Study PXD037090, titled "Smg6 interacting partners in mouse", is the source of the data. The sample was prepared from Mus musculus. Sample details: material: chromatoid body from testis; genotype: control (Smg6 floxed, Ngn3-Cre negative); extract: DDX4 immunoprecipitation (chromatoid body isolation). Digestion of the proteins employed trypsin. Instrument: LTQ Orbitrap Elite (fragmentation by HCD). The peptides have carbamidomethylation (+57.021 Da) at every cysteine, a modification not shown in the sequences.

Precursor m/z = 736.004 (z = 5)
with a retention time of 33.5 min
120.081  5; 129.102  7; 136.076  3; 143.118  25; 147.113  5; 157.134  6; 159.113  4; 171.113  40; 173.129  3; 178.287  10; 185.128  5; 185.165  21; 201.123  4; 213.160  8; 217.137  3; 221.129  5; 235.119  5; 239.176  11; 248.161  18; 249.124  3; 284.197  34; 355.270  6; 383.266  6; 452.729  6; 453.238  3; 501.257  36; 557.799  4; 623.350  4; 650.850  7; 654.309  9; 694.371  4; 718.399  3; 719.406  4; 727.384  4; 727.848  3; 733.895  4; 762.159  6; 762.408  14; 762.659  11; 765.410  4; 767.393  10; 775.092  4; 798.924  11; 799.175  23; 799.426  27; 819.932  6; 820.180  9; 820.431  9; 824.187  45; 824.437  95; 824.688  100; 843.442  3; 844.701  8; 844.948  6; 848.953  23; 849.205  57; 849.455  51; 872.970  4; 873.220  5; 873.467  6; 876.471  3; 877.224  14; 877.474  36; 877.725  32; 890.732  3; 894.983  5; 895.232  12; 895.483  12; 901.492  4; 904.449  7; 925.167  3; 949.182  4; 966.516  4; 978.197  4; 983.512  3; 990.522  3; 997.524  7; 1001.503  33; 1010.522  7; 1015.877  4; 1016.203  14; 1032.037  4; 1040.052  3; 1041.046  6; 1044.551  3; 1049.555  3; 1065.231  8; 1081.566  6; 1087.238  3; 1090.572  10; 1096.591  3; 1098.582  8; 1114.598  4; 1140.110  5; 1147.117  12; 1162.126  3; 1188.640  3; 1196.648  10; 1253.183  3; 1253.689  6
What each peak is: 171.11 [b2], 501.26 [y8^2], 284.20 [b3], 1001.50 [y8], 143.12 [a2], 248.16 [y2], 767.39 [y6], 654.31 [y5], 1098.58 [y29^3], 129.10 [y1-18], 650.85 [y11^2], 904.45 [y7], 355.27 [a4], 383.27 [b4], 452.73 [y7^2], 147.11 [y1], 120.08 [immonium F], 557.80 [y9^2], 901.49 [y23^3], 1114.60 [y9], 1015.88 [y27^3], 775.09 [y20^3], 1096.59 [y9-18], 925.17 [y24^3], 136.08 [immonium Y], 1162.13 [y20^2]
Peptide call: VALVTFNSAAHNKPSLIRDLLDSVLPHLYNETK, highly likely, 90%
Mods: none
Formula: C166H267N45O49
Cleavages seen: 15 of 32
Source protein: Cullin-associated NEDD8-dissociated protein 1 (Cand1, Q6ZQ38)
Position in protein: 1025-1057
Precursor neutral mass: 3674.984 Da
Residues whose order the peaks leave open: V1-A2, T5-F6, N7-A9, H11-K13, P14-D22, S23-V24, Y29-E31